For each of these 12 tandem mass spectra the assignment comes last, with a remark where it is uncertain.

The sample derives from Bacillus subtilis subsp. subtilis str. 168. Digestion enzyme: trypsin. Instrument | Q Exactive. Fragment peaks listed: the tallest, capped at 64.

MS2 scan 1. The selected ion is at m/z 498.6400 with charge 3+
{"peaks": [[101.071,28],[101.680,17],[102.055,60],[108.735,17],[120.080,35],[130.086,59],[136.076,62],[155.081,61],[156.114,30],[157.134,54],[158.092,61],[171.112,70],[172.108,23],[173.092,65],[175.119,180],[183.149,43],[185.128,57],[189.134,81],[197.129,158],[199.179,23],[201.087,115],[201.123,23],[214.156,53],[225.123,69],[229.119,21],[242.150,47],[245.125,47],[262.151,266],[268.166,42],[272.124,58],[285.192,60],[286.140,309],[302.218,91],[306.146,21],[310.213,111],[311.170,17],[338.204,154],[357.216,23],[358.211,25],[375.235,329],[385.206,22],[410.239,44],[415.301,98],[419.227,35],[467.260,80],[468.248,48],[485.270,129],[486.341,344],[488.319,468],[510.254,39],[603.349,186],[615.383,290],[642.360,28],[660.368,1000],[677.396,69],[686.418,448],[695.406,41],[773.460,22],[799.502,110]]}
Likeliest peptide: QLSVGPLLAEAIIR[+14.0157] (85%)
Calculated mass: 1492.8977 Da
Measured neutral mass: 1492.898 Da
Residues whose order the peaks leave open: Q1-L2, S3-G5, P6-L7
Fragment assignments:
686.418  y6
486.341  y4
615.383  y5
485.270  b5
799.502  y7
415.301  y3
302.218  y2
189.134  y1
467.260  b5-H2O
677.396  b7-H2O
225.123  b2-NH3
285.192  y2-NH3
102.055  imm E
272.124  AEA internal
214.156  a2
468.248  b5-NH3
242.150  b2
410.239  b4-H2O
268.166  GPL internal
695.406  b7
101.071  a1
172.108  y1-NH3
385.206  LAEA internal
311.170  b3-H2O

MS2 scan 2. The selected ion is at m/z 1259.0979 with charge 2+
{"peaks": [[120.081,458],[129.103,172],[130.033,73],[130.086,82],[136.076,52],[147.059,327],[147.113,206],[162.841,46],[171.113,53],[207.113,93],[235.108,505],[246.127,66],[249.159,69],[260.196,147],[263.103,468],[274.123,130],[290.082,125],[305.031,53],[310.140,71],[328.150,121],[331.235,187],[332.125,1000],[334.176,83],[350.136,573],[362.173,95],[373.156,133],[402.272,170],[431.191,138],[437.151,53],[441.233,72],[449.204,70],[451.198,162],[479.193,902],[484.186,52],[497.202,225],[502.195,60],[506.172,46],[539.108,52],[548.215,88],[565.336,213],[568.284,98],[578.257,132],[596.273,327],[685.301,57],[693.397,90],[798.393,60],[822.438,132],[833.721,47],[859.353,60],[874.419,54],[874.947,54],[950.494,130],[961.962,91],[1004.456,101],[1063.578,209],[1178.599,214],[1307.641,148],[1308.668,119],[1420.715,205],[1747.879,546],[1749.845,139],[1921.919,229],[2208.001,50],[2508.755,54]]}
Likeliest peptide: DFSFVC[+71.0371]PTELEDLQEQYAALK (90%)
Measured neutral mass: 2516.181 Da
Fragment assignments:
332.125  b3-H2O
479.193  b4-H2O
350.136  b3
1747.879  y15
235.108  a2
263.103  b2
120.081  imm F
596.273  b5
1921.919  y16
497.202  b4
1178.599  y10
565.336  y5
1063.578  y9
147.113  y1
331.235  y3
129.103  y1-H2O
402.272  y4
1307.641  y11
260.196  y2
373.156  C[+71.0371]PT internal
578.257  b5-H2O
822.438  y7
950.494  y8
274.123  VC[+71.0371] internal
328.150  PTE internal
693.397  y6
334.176  SFV internal
130.086  y1-NH3
441.233  PTEL internal
310.140  PTE-H2O internal
246.127  VC[+71.0371]-CO internal
502.195  C[+71.0371]PTE internal
685.301  PTELED internal
136.076  imm Y

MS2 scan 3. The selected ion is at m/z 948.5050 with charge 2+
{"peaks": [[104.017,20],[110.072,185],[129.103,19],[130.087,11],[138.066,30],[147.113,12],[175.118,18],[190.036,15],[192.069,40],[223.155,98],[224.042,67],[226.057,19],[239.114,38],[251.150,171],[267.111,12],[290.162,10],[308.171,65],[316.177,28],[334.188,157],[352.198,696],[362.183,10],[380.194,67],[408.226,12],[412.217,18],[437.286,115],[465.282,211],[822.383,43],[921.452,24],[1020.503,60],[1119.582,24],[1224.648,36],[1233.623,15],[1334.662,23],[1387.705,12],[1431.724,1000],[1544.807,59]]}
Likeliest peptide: ITHLPTNVVVTC[+71.0371]QTE[+14.0157]R (35%)
Measured neutral mass: 1894.995 Da
Fragment assignments:
1431.724  y12
352.198  b3
465.282  b4
110.072  imm H
251.150  HL internal
334.188  b3-H2O
437.286  a4
223.155  HL-CO internal
1020.503  y8
1544.807  y13
822.383  y6
239.114  TH internal
1119.582  y9
921.452  y7
1334.662  y11
175.118  y1
412.217  PTNV internal
1233.623  y10

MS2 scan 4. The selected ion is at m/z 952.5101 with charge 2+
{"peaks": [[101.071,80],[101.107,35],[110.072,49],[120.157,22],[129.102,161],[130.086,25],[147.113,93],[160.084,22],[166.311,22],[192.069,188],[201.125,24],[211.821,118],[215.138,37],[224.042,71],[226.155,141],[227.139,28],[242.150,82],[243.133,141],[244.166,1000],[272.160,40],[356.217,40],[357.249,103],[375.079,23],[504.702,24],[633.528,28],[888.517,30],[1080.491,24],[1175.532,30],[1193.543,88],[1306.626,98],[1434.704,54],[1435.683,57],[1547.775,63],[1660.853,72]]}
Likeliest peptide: ELLE[+14.0157]EHNAQDIQIIPK (35%); or ELLEE[+14.0157]HNAQDIQIIPK (35%); or ELLEEHNAQD[+14.0157]IQIIPK (20%)
The peaks do not settle the modification site.
Measured neutral mass: 1903.006 Da
Fragment assignments (first sequence):
244.166  y2
129.102  y1-H2O
226.155  y2-H2O
243.133  b2
357.249  y3
1306.626  b11
147.113  y1
1193.543  b10
242.150  IQ internal
101.071  imm Q
1660.853  b14
1547.775  b13
110.072  imm H
356.217  b3
215.138  a2
101.107  imm K
1175.532  b10-H2O
227.139  y2-NH3
130.086  y1-NH3

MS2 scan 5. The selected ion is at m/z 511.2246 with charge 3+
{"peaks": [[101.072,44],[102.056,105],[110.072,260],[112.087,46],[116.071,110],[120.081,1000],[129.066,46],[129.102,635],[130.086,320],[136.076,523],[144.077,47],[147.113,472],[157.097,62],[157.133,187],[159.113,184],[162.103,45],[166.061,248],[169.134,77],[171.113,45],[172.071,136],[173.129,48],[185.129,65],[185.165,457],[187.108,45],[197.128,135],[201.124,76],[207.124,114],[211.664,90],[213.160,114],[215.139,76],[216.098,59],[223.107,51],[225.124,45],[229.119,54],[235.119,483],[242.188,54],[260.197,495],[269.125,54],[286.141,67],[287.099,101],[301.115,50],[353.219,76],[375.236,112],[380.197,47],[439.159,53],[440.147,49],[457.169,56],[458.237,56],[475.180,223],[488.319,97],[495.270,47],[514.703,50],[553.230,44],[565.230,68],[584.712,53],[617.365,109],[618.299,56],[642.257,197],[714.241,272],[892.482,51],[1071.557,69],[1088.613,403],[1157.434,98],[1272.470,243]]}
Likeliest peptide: NGEFIDVTNEDLK with a calcium ion in place of two protons (+37.947 Da) (unlocalised) (90%)
Measured neutral mass: 1530.652 Da
Fragment assignments:
120.081  imm F
129.102  y1-H2O
260.197  y2
147.113  y1
130.086  y1-NH3
714.241  b6
1272.470  b11
172.071  b2
102.056  imm E
1157.434  b10
242.188  y2-H2O
301.115  b3
144.077  a2

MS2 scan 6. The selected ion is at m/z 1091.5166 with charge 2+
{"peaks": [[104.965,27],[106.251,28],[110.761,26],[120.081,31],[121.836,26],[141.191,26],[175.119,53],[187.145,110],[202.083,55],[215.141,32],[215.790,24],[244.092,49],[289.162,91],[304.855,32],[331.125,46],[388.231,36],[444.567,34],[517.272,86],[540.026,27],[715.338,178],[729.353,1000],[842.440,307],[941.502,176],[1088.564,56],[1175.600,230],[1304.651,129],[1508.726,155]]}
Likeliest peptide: no confident match
Measured neutral mass: 2181.019 Da

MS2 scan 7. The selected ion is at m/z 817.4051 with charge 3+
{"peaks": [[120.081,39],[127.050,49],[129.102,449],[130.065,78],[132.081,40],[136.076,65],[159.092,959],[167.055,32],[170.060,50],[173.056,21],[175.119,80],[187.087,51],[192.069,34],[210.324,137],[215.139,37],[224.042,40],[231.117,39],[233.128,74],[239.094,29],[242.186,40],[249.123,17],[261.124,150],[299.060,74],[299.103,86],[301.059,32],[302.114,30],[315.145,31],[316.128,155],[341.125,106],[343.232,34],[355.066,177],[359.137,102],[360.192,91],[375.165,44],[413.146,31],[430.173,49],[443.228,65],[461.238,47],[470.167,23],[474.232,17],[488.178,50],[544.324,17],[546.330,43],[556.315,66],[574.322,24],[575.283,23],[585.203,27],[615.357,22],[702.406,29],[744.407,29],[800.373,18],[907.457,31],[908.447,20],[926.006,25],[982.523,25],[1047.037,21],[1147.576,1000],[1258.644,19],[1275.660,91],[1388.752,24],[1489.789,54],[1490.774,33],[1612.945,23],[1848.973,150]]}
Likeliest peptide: GDWENPYVTLKPE[+14.0157]YEAQQIR (85%)
Calculated mass: 2449.1914 Da
Measured neutral mass: 2449.193 Da
Residues whose order the peaks leave open: G1-D2, P6-V8, P12-E13, Q17-I19
Fragment assignments:
1147.576  y9
159.092  imm W
316.128  WE internal
261.124  PY internal
1848.973  y15
341.125  b3-H2O
359.137  b3
360.192  PYV internal
1275.660  y10
175.119  y1
233.128  PY-CO internal
136.076  imm Y
1489.789  y12
488.178  b4
430.173  WEN internal
461.238  PYVT internal
375.165  NPY internal
242.186  LK internal
215.139  TL internal
343.232  TLK internal
907.457  y7
302.114  DW internal
744.407  y6
585.203  b5-NH3
574.322  PYVTL internal
1388.752  y11
470.167  b4-H2O
615.357  y5
173.056  b2
1258.644  y10-NH3
544.324  y4
474.232  NPYV internal

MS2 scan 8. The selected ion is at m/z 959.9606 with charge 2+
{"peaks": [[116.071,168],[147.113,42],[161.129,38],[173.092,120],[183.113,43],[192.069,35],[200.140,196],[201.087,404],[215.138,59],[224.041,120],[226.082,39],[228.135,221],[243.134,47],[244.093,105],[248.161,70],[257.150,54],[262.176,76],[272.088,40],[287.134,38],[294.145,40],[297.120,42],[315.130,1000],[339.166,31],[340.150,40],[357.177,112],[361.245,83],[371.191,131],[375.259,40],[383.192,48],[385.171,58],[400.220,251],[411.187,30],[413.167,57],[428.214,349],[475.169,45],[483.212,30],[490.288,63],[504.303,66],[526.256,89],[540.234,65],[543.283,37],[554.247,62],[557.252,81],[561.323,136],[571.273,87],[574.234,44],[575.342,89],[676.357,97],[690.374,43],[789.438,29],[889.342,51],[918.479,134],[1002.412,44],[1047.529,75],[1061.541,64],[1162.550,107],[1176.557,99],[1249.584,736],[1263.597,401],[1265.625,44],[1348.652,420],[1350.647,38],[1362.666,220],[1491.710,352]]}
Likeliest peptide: AENLE[+14.0157]VSDEEVEAELTK (70%); or AENLEVSDE[+14.0157]EVEAELTK (10%)
The peaks do not settle the modification site.
Measured neutral mass: 1917.907 Da
Fragment assignments (first sequence):
315.130  b3
1249.584  y11
1348.652  y12
201.087  b2
1491.710  y13
428.214  b4
400.220  a4
228.135  NL internal
200.140  NL-CO internal
561.323  y5
918.479  y8
371.191  NLE[+14.0157] internal
173.092  a2
357.177  ENL internal
1162.550  y10
244.093  EN internal
571.273  b5
361.245  y3
1047.529  y9
248.161  y2
490.288  y4
554.247  b5-NH3
215.138  LT internal
257.150  LE[+14.0157] internal
243.134  E[+14.0157]V internal
690.374  y6
297.120  b3-H2O
147.113  y1
226.082  EN-H2O internal
287.134  a3
339.166  ENL-H2O internal
411.187  b4-NH3
789.438  y7

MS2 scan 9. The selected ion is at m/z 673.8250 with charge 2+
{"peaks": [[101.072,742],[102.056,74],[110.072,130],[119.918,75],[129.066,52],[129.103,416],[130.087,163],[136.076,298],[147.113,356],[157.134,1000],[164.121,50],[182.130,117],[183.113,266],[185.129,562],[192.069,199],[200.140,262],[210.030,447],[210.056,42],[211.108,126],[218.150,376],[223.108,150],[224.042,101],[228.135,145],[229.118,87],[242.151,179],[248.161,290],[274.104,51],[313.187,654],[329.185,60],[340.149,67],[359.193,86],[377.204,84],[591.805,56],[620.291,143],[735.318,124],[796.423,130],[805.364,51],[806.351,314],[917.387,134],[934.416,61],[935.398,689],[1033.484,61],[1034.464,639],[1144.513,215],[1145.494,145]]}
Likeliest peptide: ALQVEADNEQ[+0.9840]TK (90%); or ALQVEADN[+0.9840]EQTK (10%)
The peaks do not settle the modification site.
Calculated mass: 1345.6361 Da
Measured neutral mass: 1345.635 Da
Residues whose order the peaks leave open: A1-L2, N8-E9
Fragment assignments (first sequence):
157.134  a2
101.072  imm Q
935.398  y8
313.187  b3
1034.464  y9
185.129  b2
129.103  y1-H2O
147.113  y1
806.351  y7
248.161  y2
200.140  QV-CO internal
1144.513  y10-H2O
242.151  LQ internal
130.087  y1-NH3
228.135  QV internal
1145.494  y10-NH3
620.291  y5
917.387  y8-H2O
211.108  VE-H2O internal
735.318  y6
229.118  VE internal
359.193  y3-H2O
377.204  y3
102.056  imm E

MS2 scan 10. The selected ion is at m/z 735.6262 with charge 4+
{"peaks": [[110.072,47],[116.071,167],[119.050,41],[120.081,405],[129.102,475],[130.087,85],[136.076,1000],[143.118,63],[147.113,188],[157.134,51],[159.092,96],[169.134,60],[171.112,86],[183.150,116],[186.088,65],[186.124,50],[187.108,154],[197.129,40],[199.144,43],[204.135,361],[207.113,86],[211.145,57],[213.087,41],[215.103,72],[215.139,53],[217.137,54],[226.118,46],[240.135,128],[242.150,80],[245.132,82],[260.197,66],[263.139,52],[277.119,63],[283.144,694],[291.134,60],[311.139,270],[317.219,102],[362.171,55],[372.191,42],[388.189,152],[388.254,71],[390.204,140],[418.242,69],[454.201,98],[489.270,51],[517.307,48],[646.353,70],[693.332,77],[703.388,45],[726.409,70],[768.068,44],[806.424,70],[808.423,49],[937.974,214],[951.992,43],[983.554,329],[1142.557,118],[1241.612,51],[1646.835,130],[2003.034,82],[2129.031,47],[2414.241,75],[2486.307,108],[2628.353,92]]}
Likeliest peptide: YFE[+14.0157]ALGLEKPMPE[+14.0157]DGYRGEDIIAIGK (25%); or YFE[+14.0157]ALGLEKPMPED[+14.0157]GYRGEDIIAIGK (10%)
The peaks do not settle the modification site.
Measured neutral mass: 2938.476 Da
Fragment assignments (first sequence):
136.076  imm Y
283.144  a2
129.102  y1-H2O
120.081  imm F
204.135  y2
311.139  b2
937.974  y17++
147.113  y1
187.108  y2-NH3
1646.835  y15
2486.307  y23
317.219  y3
454.201  b3
171.112  LG internal
130.087  y1-NH3
2003.034  y18
242.150  ALG internal
215.103  E[+14.0157]A internal
388.254  y4
646.353  y12++
143.118  LG-CO internal
291.134  FE[+14.0157] internal
362.171  FE[+14.0157]A internal
263.139  FE[+14.0157]-CO internal
186.124  y2-H2O
808.423  b7
768.068  y21+++

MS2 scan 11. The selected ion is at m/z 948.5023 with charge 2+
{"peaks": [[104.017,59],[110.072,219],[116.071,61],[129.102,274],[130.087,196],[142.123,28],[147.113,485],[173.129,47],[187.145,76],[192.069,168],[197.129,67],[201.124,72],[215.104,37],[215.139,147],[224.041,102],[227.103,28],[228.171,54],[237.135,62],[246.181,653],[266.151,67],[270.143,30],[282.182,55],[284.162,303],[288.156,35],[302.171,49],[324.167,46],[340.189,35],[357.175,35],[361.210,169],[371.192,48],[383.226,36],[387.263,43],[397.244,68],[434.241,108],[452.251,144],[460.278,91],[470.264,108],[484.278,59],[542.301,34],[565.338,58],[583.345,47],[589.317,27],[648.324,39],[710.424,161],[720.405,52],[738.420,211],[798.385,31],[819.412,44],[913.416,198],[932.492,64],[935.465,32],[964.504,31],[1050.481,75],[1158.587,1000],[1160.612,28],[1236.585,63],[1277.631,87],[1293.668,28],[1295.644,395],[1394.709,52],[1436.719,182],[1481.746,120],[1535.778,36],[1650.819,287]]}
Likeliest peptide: unassigned
Measured neutral mass: 1894.990 Da

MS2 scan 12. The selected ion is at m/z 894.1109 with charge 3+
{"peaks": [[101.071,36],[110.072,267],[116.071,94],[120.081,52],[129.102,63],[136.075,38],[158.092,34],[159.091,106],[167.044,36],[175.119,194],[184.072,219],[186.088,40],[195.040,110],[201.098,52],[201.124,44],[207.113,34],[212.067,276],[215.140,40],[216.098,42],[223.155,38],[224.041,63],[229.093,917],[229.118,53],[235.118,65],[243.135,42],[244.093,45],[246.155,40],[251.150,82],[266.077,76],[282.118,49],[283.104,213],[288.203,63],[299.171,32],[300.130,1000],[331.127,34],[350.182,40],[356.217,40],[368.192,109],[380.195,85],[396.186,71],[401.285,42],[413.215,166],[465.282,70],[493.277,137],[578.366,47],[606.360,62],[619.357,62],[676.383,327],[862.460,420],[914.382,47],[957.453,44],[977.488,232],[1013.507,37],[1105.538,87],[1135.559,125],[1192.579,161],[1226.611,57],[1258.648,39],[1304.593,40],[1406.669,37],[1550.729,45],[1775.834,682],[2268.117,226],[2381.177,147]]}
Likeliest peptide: NNAILELHPGAGGTE[+14.0157]SQDWGSMLLR (50%)
Measured neutral mass: 2679.311 Da
Fragment assignments:
300.130  b3
229.093  b2
1775.834  y17
862.460  y7
676.383  y6
212.067  b2-NH3
110.072  imm H
977.488  y8
2268.117  y21
283.104  b3-NH3
175.119  y1
413.215  b4
1192.579  y10
2381.177  y22
493.277  LELH internal
159.091  imm W
1105.538  y9
380.195  ELH internal
251.150  LH internal
396.186  b4-NH3
235.118  HP internal
288.203  y2
619.357  y5
1226.611  y23++
201.098  a2
282.118  b3-H2O
244.093  QD internal
1550.729  y14
216.098  SQ internal
243.135  LE internal
401.285  y3
186.088  NA internal
215.140  LE-CO internal
356.217  ILE internal
223.155  LH-CO internal
101.071  imm Q
158.092  y1-NH3
331.127  SQD internal
299.171  NAI internal